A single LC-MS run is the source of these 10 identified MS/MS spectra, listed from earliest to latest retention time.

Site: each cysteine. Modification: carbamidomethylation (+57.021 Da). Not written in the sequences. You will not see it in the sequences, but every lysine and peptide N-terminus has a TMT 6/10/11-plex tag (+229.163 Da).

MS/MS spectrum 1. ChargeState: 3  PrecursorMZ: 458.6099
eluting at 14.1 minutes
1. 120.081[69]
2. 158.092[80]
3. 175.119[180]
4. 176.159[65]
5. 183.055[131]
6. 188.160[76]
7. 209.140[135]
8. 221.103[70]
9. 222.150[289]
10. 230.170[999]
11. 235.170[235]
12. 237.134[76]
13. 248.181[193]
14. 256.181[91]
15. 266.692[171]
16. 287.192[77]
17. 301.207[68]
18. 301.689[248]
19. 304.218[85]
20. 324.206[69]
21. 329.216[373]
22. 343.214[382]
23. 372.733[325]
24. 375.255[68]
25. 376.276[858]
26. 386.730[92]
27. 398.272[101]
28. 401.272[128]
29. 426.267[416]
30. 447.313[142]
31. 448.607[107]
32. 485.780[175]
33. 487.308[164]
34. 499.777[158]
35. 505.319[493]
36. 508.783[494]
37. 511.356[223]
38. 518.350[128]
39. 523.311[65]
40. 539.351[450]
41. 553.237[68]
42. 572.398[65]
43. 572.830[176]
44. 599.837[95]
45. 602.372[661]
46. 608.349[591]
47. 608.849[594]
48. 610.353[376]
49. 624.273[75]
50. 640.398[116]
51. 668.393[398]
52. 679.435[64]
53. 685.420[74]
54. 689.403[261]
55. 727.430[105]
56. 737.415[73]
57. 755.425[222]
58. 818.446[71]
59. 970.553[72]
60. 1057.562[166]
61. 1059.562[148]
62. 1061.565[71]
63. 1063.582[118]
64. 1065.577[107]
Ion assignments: 376.28 [y1 +K] | 505.32 [y2 +E] | 602.37 [y3 +P] | 301.69 [y3(2+)] | 689.40 [y4 +S] | 818.45 [y5 +E] | 287.19 [b1 +G] | 222.15 [b2(2+) +R] | 685.42 [b4 +IE] | 343.21 [b4(2+)] | 386.73 [b5(2+) +S] | 499.78 [b7(2+) +PE] | 487.31 [y2-H2O] | 426.27 [b2-NH3] | 539.35 [b3-NH3] | 668.39 [b4-NH3] | 755.43 [b5-NH3] | 230.17 [intact tag]
Likeliest peptide: GRIESPEK
Match confidence: 99%
Theoretical neutral mass: 1372.8080 Da; Bonds covered: 7 of 7; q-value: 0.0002

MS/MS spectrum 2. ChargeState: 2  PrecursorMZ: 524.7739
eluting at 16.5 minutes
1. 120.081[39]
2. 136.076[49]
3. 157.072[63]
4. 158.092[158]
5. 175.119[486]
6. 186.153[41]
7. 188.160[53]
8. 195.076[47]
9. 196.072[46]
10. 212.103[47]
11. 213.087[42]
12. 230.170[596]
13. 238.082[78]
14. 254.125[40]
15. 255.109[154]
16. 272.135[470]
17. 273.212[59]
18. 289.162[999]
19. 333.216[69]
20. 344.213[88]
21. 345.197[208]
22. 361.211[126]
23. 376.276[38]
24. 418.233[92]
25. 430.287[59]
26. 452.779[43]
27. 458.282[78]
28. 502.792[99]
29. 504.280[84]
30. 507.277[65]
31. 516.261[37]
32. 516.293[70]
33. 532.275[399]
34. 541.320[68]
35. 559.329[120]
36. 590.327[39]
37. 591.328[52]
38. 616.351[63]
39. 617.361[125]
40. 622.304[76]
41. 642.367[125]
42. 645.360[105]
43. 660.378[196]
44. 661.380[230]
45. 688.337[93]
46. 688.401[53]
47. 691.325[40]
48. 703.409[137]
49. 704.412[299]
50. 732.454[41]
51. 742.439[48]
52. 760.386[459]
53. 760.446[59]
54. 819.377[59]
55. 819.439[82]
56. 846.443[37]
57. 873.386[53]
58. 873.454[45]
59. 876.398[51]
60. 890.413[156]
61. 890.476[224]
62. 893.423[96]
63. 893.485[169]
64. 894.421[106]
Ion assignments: 175.12 [y1 +R] | 289.16 [y2 +N] | 688.34 [y6] | 361.21 [b1 +M] | 418.23 [b2 +G] | 532.28 [b3 +N] | 645.36 [b4 +L] | 760.39 [b5 +D] | 158.09 [y1-NH3] | 272.14 [y2-NH3] | 333.22 [a1] | 504.28 [a3] | 617.36 [a4] | 516.26 [parent-NH3(2+)] | 230.17 [intact tag]
Likeliest peptide: MGNLDNR
Match confidence: 99%
Theoretical neutral mass: 1047.5334 Da; Bonds covered: 6 of 6; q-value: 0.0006
Probably mixed in: DLTTVNR (2+), giving 458.28 [b2] | 559.33 [b3] | 590.33 [y5] | 660.38 [b4] | 703.41 [y6]

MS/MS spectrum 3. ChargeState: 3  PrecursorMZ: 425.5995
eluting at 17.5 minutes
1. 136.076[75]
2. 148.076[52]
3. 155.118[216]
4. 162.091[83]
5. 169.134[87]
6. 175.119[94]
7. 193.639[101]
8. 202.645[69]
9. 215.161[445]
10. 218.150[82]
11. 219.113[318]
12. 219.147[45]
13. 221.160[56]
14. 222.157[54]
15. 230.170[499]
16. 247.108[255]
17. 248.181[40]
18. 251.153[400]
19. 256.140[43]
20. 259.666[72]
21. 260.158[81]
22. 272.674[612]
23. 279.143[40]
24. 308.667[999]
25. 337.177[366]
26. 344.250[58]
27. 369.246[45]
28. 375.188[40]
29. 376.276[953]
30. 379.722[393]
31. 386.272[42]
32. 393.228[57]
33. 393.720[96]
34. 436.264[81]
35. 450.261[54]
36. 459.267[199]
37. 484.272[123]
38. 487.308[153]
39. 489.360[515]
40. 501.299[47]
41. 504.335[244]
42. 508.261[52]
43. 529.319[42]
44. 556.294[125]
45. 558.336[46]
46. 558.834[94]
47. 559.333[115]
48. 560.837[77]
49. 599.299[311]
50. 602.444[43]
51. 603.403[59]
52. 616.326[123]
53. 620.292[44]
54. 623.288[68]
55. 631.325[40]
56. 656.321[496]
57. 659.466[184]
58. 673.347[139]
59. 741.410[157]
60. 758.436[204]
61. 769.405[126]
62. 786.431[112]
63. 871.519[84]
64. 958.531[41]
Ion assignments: 376.28 [y1 +K] | 489.36 [y2 +I] | 602.44 [y3 +I] | 659.47 [y4 +G] | 386.27 [b1 +R] | 193.64 [b1(2+)] | 501.30 [b2 +D] | 251.15 [b2(2+)] | 616.33 [b3 +D] | 308.67 [b3(2+)] | 673.35 [b4 +G] | 337.18 [b4(2+)] | 786.43 [b5 +I] | 393.72 [b5(2+)] | 450.26 [b6(2+) +I] | 484.27 [b2-NH3] | 599.30 [b3-NH3] | 656.32 [b4-NH3] | 769.41 [b5-NH3] | 758.44 [a5] | 230.17 [intact tag]
Likeliest peptide: RDDGIIK
Match confidence: 99%
Theoretical neutral mass: 1273.7760 Da; Bonds covered: 6 of 6; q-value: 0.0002

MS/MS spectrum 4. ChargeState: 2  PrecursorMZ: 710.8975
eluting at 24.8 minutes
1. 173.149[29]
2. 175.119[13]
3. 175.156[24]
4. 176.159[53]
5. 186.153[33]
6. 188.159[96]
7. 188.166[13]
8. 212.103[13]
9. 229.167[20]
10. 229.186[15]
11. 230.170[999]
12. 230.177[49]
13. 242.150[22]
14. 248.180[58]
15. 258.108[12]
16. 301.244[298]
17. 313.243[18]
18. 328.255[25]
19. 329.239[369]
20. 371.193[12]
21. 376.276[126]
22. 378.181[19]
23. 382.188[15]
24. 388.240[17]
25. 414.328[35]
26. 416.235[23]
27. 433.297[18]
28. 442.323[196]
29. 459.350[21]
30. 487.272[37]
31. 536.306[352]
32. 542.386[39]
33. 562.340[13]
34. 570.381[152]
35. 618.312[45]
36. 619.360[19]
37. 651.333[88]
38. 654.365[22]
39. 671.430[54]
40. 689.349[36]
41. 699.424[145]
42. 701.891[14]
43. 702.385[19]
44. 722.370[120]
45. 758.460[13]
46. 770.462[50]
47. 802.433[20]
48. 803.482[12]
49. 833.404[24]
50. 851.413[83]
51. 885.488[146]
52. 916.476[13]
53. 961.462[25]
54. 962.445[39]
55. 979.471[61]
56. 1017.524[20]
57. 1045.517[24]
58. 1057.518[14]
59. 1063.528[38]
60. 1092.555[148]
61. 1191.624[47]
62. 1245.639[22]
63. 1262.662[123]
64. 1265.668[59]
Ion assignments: 376.28 [y1 +K] | 619.36 [y3 +NE] | 803.48 [y5 +AL] | 416.24 [b2 +GE] | 487.27 [b3 +A] | 618.31 [b4 +M] | 689.35 [b5 +A] | 802.43 [b6 +L] | 916.48 [b7 +N] | 1045.52 [b8 +E] | 388.24 [a2] | 1017.52 [a8] | 701.89 [parent-H2O(2+)] | 702.39 [parent-NH3(2+)] | 230.17 [intact tag]
Likeliest peptide: GEAMALNEK
Match confidence: 90%
Theoretical neutral mass: 1419.7797 Da; Bonds covered: 7 of 8; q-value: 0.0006

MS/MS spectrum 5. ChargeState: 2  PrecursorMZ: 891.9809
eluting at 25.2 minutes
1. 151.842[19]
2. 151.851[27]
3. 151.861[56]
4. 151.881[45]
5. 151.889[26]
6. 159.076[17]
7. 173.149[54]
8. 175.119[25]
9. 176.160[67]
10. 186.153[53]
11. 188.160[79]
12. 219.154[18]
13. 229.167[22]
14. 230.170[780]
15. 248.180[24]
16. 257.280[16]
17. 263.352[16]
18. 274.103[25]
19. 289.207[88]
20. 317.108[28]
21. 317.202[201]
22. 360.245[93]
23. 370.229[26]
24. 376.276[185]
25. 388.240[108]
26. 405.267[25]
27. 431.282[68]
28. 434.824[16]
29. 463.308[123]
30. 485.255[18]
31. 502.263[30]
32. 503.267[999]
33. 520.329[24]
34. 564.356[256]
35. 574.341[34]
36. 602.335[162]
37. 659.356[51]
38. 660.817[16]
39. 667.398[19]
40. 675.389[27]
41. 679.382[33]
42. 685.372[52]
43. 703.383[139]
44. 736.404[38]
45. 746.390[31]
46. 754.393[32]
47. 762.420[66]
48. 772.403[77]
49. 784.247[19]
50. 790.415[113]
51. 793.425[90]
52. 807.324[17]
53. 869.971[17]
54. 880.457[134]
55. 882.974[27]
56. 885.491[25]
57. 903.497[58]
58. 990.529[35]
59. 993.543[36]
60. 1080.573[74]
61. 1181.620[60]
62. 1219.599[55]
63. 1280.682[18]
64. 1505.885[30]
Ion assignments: 376.28 [y1 +K] | 463.31 [y2 +S] | 564.36 [y3 +T] | 679.38 [y4 +D] | 736.40 [y5 +G] | 793.43 [y6 +G] | 880.46 [y7 +S] | 993.54 [y8 +L] | 1080.57 [y9 +S] | 1181.62 [y10 +T] | 1280.68 [y11 +V] | 317.20 [b1 +S] | 388.24 [b2 +A] | 503.27 [b3 +D] | 602.34 [b4 +V] | 703.38 [b5 +T] | 790.42 [b6 +S] | 903.50 [b7 +L] | 990.53 [b8 +S] | 1219.60 [b11 +GGD] | 370.23 [b2-H2O] | 485.26 [b3-H2O] | 685.37 [b5-H2O] | 772.40 [b6-H2O] | 885.49 [b7-H2O] | 289.21 [a1] | 360.25 [a2] | 574.34 [a4] | 675.39 [a5] | 762.42 [a6] | 882.97 [parent-H2O(2+)] | 274.10 [GDT internal] | 317.11 [SGGD internal] | 230.17 [intact tag]
Likeliest peptide: SADVTSLSGGDTSK
Match confidence: 99%
Theoretical neutral mass: 1781.9413 Da; Bonds covered: 13 of 13; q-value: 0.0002

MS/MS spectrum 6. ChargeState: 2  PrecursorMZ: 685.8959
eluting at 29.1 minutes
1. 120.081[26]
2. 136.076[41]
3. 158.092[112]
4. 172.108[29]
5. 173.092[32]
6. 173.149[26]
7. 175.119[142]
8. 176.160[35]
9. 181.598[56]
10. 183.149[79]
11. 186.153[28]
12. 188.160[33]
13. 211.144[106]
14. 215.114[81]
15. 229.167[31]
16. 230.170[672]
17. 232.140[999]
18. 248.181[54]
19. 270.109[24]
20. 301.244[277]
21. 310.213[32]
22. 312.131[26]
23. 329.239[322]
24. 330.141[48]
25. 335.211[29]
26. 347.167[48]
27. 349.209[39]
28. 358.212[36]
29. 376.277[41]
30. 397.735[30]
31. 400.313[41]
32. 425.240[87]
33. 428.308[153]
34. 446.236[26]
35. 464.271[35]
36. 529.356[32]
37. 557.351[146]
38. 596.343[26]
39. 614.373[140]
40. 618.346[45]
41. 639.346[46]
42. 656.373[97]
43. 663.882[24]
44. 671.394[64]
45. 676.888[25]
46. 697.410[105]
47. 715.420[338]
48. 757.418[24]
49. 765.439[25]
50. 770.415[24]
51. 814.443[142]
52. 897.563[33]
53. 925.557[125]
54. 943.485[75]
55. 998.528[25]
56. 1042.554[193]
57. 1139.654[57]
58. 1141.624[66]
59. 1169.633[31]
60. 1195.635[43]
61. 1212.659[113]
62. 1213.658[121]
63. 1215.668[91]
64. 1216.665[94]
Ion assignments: 175.12 [y1 +R] | 232.14 [y2 +G] | 347.17 [y3 +D] | 446.24 [y4 +V] | 656.37 [y6 +PL] | 757.42 [y7 +T] | 814.44 [y8 +G] | 943.49 [y9 +E] | 1042.55 [y10 +V] | 329.24 [b1 +V] | 428.31 [b2 +V] | 557.35 [b3 +E] | 614.37 [b4 +G] | 715.42 [b5 +T] | 925.56 [b7 +PL] | 1139.65 [b9 +VD] | 158.09 [y1-NH3] | 215.11 [y2-NH3] | 330.14 [y3-NH3] | 639.35 [y6-NH3] | 697.41 [b5-H2O] | 301.24 [a1] | 400.31 [a2] | 529.36 [a3] | 897.56 [a7] | 676.89 [parent-H2O(2+)] | 183.15 [PL-CO internal] | 211.14 [PL internal] | 310.21 [PLV internal] | 425.24 [PLVD internal] | 230.17 [intact tag]
Likeliest peptide: VVEGTPLVDGR
Match confidence: 99%
Theoretical neutral mass: 1369.7768 Da; Bonds covered: 9 of 10; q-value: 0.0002

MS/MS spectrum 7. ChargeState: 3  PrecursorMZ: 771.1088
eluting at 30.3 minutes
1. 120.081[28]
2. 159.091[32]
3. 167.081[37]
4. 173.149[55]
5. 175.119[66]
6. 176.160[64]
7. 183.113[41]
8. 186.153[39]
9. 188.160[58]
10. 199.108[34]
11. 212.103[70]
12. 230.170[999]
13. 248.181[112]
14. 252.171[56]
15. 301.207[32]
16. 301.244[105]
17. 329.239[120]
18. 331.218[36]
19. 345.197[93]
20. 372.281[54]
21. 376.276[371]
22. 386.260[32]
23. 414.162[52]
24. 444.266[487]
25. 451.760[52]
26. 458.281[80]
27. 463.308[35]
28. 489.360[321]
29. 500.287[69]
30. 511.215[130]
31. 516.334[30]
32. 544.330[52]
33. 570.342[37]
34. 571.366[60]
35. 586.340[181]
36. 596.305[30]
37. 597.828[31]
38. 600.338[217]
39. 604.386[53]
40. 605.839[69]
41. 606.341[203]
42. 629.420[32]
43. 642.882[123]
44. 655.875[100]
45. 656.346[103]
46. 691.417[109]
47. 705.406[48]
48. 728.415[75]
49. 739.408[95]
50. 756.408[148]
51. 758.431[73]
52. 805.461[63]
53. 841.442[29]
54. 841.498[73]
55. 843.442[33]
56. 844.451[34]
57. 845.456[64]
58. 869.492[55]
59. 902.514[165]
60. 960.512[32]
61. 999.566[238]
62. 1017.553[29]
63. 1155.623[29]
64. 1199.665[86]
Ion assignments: 376.28 [y1 +K] | 489.36 [y2 +I] | 604.39 [y3 +D] | 691.42 [y4 +S] | 805.46 [y5 +N] | 902.51 [y6 +P] | 451.76 [y6(2+)] | 999.57 [y7 +P] | 500.29 [y7(2+)] | 329.24 [b1 +V] | 444.27 [b2 +D] | 656.35 [b4 +PD] | 1199.67 [b7 +KGE] | 600.34 [b7(2+)] | 705.41 [b9(2+) +LP] | 301.24 [a1] | 212.10 [PN internal] | 414.16 [PNSD internal] | 511.22 [PPNSD internal] | 544.33 [KGE internal] | 570.34 [PDK internal] | 756.41 [PDKGE internal] | 869.49 [PDKGEL internal] | 230.17 [intact tag]
Likeliest peptide: VDPDKGELPPNSDIK
Match confidence: 99%
Theoretical neutral mass: 2310.3040 Da; Bonds covered: 11 of 14; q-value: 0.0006

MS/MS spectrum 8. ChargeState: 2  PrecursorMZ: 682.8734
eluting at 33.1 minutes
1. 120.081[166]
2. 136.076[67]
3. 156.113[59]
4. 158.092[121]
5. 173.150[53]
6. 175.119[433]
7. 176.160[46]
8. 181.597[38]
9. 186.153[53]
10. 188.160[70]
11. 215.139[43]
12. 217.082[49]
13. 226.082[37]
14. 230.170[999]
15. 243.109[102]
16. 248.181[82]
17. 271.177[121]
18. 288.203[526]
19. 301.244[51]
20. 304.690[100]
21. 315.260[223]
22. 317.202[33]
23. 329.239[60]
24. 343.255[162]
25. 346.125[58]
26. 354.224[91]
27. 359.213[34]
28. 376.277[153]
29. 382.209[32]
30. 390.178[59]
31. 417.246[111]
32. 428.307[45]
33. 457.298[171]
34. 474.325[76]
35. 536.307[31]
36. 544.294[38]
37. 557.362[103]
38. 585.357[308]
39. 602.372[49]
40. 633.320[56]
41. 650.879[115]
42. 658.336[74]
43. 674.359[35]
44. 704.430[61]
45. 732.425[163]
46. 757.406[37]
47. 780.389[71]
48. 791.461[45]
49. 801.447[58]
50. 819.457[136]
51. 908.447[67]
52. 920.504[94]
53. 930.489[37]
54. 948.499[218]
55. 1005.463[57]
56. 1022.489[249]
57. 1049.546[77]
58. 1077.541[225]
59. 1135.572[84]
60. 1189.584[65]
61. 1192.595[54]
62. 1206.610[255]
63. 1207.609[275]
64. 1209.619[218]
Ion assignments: 175.12 [y1 +R] | 288.20 [y2 +I] | 417.25 [y3 +E] | 633.32 [y5 +SE] | 780.39 [y6 +F] | 908.45 [y7 +Q] | 1022.49 [y8 +N] | 343.26 [b1 +I] | 457.30 [b2 +N] | 585.36 [b3 +Q] | 732.43 [b4 +F] | 819.46 [b5 +S] | 948.50 [b6 +E] | 1077.54 [b7 +E] | 158.09 [y1-NH3] | 271.18 [y2-NH3] | 1005.46 [y8-NH3] | 801.45 [b5-H2O] | 930.49 [b6-H2O] | 315.26 [a1] | 557.36 [a3] | 704.43 [a4] | 791.46 [a5] | 920.50 [a6] | 1049.55 [a7] | 674.36 [parent-NH3(2+)] | 217.08 [SE internal] | 243.11 [NQ internal] | 346.13 [SEE internal] | 390.18 [NQF internal] | 120.08 [immonium F] | 230.17 [intact tag]
Likeliest peptide: INQFSEEIR
Match confidence: 99%
Theoretical neutral mass: 1363.7299 Da; Bonds covered: 8 of 8; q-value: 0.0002

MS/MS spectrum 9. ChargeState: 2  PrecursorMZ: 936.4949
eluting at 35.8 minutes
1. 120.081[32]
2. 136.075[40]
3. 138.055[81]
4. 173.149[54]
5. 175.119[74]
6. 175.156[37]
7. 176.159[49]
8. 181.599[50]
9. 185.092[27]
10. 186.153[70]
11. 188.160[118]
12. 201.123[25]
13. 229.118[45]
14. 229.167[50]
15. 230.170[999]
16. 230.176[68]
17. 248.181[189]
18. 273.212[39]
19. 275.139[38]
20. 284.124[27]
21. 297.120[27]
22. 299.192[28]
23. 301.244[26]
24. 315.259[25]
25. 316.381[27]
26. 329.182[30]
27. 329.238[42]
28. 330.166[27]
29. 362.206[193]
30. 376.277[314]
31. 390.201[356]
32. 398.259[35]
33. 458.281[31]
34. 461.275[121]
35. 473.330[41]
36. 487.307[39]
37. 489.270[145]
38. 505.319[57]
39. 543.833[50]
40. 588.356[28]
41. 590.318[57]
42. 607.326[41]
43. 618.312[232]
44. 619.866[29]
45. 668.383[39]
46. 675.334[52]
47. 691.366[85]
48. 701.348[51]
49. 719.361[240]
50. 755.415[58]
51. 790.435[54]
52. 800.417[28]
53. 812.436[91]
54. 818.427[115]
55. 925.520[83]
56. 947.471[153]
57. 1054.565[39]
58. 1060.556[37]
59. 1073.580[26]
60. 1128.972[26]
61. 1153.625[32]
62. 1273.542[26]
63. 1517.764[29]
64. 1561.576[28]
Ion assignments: 376.28 [y1 +K] | 505.32 [y2 +E] | 668.38 [y3 +Y] | 755.42 [y4 +S] | 812.44 [y5 +G] | 925.52 [y6 +L] | 1054.57 [y7 +E] | 1153.63 [y8 +V] | 390.20 [b1 +C] | 489.27 [b2 +V] | 618.31 [b3 +E] | 719.36 [b4 +T] | 818.43 [b5 +V] | 947.47 [b6 +E] | 1060.56 [b7 +L] | 487.31 [y2-H2O] | 701.35 [b4-H2O] | 800.42 [b5-H2O] | 362.21 [a1] | 461.28 [a2] | 590.32 [a3] | 691.37 [a4] | 790.44 [a5] | 201.12 [TV internal] | 229.12 [VE internal] | 330.17 [VET internal] | 136.08 [immonium Y] | 230.17 [intact tag]
Likeliest peptide: CVETVELGSYEK
Match confidence: 99%
Theoretical neutral mass: 1870.9752 Da; Bonds covered: 11 of 11; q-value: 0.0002

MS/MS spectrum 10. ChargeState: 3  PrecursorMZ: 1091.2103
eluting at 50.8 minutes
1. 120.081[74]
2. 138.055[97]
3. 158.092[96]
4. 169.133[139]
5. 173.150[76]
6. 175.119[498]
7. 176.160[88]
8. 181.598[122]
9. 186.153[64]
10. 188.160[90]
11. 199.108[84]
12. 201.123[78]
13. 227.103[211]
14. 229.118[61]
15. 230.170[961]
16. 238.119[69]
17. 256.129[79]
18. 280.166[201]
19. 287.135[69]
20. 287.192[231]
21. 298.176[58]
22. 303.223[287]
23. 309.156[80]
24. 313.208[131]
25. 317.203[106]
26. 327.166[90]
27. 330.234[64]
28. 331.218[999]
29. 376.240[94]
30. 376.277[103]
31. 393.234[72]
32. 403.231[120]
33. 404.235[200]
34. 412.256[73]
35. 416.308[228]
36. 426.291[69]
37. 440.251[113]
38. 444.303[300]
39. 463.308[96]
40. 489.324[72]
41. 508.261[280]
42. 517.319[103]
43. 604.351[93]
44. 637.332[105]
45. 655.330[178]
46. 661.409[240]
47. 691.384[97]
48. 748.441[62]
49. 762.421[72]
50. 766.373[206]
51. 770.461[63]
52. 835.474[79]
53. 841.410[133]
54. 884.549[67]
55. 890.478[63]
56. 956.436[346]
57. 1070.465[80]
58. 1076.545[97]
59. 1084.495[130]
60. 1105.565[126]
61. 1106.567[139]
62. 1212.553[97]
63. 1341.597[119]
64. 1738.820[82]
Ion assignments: 376.28 [y1 +K] | 463.31 [y2 +S] | 661.41 [y4 +PT] | 748.44 [y5 +S] | 835.47 [y6 +S] | 393.23 [b1 +Y] | 508.26 [b2 +D] | 655.33 [b3 +F] | 841.41 [b4 +W] | 956.44 [b5 +D] | 1084.50 [b6 +Q] | 1212.55 [b7 +Q] | 1341.60 [b8 +E] | 280.17 [PVT-H2O internal] | 298.18 [PVT internal] | 120.08 [immonium F] | 230.17 [intact tag]
Likeliest peptide: YDFWDQQEPVTVAPEVDTSSSPTSK
Match confidence: 99%
Theoretical neutral mass: 3270.5974 Da; Bonds covered: 13 of 24; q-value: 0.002

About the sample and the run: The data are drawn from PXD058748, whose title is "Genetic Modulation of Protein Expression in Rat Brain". Source species: Rattus norvegicus. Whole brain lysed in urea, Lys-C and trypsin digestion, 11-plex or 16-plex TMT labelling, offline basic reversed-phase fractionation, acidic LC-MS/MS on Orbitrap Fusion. The sample: material: whole brain. The digest was prepared with trypsin. Recorded with HCD fragmentation (instrument: Orbitrap Fusion).